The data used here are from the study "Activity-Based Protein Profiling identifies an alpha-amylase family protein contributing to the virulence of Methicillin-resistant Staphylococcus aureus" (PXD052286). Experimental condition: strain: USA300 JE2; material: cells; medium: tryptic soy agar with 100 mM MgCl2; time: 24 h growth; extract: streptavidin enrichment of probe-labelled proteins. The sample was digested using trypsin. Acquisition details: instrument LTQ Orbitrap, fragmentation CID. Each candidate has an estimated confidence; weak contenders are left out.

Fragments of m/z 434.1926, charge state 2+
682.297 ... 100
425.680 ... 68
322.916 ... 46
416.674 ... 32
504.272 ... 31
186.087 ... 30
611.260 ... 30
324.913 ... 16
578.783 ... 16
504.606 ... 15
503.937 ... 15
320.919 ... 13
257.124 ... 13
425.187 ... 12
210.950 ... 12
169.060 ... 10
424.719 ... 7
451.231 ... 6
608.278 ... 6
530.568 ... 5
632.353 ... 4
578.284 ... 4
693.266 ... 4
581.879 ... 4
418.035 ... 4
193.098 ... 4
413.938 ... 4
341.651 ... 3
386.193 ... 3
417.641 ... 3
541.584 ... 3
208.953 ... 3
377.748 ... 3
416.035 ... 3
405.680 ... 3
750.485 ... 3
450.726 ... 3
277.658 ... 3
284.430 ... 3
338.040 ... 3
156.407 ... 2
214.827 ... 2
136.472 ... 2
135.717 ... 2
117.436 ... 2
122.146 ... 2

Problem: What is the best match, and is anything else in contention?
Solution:
1. GQAC[Carbamidomethyl]FER (fairly confident)

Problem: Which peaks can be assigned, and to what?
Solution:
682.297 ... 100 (y5)
425.680 ... 68 (p-NH3++)
322.916 ... 46 (unassigned)
416.674 ... 32 (unassigned)
504.272 ... 31 (unassigned)
186.087 ... 30 (b2)
611.260 ... 30 (y4)
324.913 ... 16 (unassigned)
578.783 ... 16 (unassigned)
504.606 ... 15 (unassigned)
503.937 ... 15 (unassigned)
320.919 ... 13 (unassigned)
257.124 ... 13 (b3)
425.187 ... 12 (p-H2O++)
210.950 ... 12 (unassigned)
169.060 ... 10 (b2-NH3)
424.719 ... 7 (unassigned)
451.231 ... 6 (y3)
608.278 ... 6 (unassigned)
530.568 ... 5 (unassigned)
632.353 ... 4 (unassigned)
578.284 ... 4 (unassigned)
693.266 ... 4 (b6)
581.879 ... 4 (unassigned)
418.035 ... 4 (unassigned)
193.098 ... 4 (unassigned)
413.938 ... 4 (unassigned)
341.651 ... 3 (y5++)
386.193 ... 3 (unassigned)
417.641 ... 3 (unassigned)
541.584 ... 3 (unassigned)
208.953 ... 3 (unassigned)
377.748 ... 3 (unassigned)
416.035 ... 3 (unassigned)
405.680 ... 3 (y6++)
750.485 ... 3 (unassigned)
450.726 ... 3 (unassigned)
277.658 ... 3 (unassigned)
284.430 ... 3 (unassigned)
338.040 ... 3 (unassigned)
156.407 ... 2 (unassigned)
214.827 ... 2 (unassigned)
136.472 ... 2 (unassigned)
135.717 ... 2 (unassigned)
117.436 ... 2 (unassigned)
122.146 ... 2 (unassigned)

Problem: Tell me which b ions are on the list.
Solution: b2, b3 and b6.

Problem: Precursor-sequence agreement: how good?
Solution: By calculation the m/z is 434.1925, which means an error of +0.2 ppm.